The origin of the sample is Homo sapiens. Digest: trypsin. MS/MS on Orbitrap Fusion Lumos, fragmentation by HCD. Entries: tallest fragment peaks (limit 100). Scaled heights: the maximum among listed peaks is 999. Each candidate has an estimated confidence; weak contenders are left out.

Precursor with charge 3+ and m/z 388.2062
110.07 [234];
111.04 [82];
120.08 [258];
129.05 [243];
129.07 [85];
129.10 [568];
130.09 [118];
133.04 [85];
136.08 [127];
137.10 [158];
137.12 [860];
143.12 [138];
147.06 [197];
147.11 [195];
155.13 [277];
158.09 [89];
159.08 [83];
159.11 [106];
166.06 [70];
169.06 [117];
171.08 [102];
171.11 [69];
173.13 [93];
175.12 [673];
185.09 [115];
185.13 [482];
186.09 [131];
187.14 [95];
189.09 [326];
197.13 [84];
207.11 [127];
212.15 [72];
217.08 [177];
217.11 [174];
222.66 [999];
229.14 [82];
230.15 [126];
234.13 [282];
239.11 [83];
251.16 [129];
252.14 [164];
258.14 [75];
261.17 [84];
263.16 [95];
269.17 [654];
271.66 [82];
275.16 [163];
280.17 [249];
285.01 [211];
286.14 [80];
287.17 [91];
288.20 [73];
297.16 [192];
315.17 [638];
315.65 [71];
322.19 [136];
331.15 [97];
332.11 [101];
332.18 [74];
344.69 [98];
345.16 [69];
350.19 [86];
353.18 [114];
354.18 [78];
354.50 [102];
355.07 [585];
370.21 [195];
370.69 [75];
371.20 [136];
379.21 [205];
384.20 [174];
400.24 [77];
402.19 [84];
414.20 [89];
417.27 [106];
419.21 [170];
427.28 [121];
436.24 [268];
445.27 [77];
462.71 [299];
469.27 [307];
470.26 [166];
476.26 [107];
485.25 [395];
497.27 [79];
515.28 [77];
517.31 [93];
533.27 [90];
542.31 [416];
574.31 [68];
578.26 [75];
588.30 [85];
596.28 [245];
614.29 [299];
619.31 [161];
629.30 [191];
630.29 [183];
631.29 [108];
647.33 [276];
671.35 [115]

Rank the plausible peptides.
NK[+8.0142]QGLETDNK[+8.0142] (confidence 99%)

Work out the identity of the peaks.
y1 at 155.13 | y2 at 269.17 | y3 at 384.20 | y4 at 485.25 | y5 at 614.29 | y9^3+ at 350.19 | b2 at 251.16 | b3 at 379.21 | b4 at 436.24 | b5^2+ at 275.16 | y1-18 at 137.12 | y2-17 at 252.14 | y5-18 at 596.28 | b2-17 at 234.13 | b4-17 at 419.21